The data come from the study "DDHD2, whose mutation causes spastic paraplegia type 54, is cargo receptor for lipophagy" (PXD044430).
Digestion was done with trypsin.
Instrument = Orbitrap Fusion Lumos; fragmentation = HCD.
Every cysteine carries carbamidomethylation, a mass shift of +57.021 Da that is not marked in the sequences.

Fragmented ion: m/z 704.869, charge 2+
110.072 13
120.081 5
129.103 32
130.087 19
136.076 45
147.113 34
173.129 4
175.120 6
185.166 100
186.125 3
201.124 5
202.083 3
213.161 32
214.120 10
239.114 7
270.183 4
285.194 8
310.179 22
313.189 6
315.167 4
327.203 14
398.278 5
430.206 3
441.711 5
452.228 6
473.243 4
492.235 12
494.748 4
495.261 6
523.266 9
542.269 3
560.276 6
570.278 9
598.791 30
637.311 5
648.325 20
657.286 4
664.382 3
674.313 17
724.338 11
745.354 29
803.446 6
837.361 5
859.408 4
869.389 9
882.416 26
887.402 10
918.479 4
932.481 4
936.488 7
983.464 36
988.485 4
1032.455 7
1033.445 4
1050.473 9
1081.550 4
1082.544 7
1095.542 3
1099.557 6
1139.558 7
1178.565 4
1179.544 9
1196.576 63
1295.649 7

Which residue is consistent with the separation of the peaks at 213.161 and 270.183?
The observed gap, 57.022, agrees with the residue mass of glycine (G), 57.021.

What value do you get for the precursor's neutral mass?
1407.723 Da [(m/z − 1.00728) × 2].

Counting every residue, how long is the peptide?
Number of residues: 13.

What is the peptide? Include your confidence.
IVGGVTHANSYYK - very strong, 99%

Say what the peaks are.
110.072 [imm. H] | 129.103 [y1-H2O] | 130.087 [y1-NH3] | 136.076 [imm. Y] | 147.113 [y1] | 173.129 [int. VT-CO] | 185.166 [a2] | 201.124 [int. VT] | 202.083 [int. NS] | 213.161 [b2] | 214.120 [int. VGG] | 239.114 [int. TH] | 270.183 [b3] | 310.179 [y2] | 313.189 [int. VGGV] | 315.167 [int. GGVT] | 327.203 [b4] | 441.711 [y7²⁺] | 473.243 [y3] | 492.235 [y8²⁺] | 542.269 [y4-H2O] | 560.276 [y4] | 570.278 [y10²⁺] | 598.791 [y11²⁺] | 648.325 [y12²⁺] | 657.286 [y5-NH3] | 664.382 [b7] | 674.313 [y5] | 745.354 [y6] | 882.416 [y7] | 918.479 [b10-H2O] | 936.488 [b10] | 983.464 [y8] | 1081.550 [b11-H2O] | 1099.557 [b11] | 1139.558 [y10] | 1178.565 [y11-H2O] | 1179.544 [y11-NH3] | 1196.576 [y11] | 1295.649 [y12]

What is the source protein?
Trimeric intracellular cation channel type B (TMEM38B, Q9NVV0), residues 126 to 138.

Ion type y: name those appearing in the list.
y1, y2, y3, y4, y5, y6, y7, y8, y10, y11 and y12.

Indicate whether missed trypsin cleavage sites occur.
There are none.

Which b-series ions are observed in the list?
b2, b3, b4, b7, b10 and b11.